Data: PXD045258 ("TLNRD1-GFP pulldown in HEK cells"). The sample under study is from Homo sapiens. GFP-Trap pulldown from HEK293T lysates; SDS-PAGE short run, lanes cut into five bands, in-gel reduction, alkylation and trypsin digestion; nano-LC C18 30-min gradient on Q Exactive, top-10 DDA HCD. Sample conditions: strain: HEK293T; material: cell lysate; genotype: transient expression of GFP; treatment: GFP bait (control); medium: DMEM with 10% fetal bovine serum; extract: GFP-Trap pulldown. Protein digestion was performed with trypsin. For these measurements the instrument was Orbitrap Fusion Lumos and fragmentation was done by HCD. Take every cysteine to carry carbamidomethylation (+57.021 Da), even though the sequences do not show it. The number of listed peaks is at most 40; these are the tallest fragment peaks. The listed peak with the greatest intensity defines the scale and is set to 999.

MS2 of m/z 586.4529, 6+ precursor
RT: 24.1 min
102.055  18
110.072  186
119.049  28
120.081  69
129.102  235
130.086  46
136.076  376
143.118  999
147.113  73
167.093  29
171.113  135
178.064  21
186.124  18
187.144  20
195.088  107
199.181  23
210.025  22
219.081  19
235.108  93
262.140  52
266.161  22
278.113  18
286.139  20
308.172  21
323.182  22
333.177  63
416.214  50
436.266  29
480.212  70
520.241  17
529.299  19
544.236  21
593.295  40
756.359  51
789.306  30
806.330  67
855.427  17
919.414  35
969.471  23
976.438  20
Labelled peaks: y(1) +K at 147.113 | y(2) +D at 262.140 | y(3) +A at 333.177 | y(3) 2+ at 167.093 | y(4) +M[Oxidation] at 480.212 | y(5) +I at 593.295 | y(6) +Y at 756.359 | y(7) +V at 855.427 | y(8) +N at 969.471 | b(2) +GI at 171.113 | b(3) +D at 286.139 | b(9) at 976.438 | y(1)-H2O at 129.102 | y(1)-NH3 at 130.086 | y(4)-CH4SO at 416.214 | y(5)-CH4SO at 529.299 | a(2) at 143.118 | internal GH at 195.088 | internal M[Oxidation]A at 219.081 | internal HK at 266.161 | internal YN at 278.113 | internal LGH at 308.172 | internal GHK at 323.182 | internal LGHK at 436.266 | internal DFKE at 520.241 | Imm-E at 102.055 | Imm-H at 110.072 | Imm-F at 120.081 | Imm-Y at 136.076
Top hit: GIDFKEDGNILGHKLEYNYNSHNVYIM[Oxidation]ADK (prob. 90%)
PTMs: oxidation on M27
Calculated mass: 3512.6671 Da
Precursor mass error: +1.9 ppm
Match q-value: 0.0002
Organism: Aequorea victoria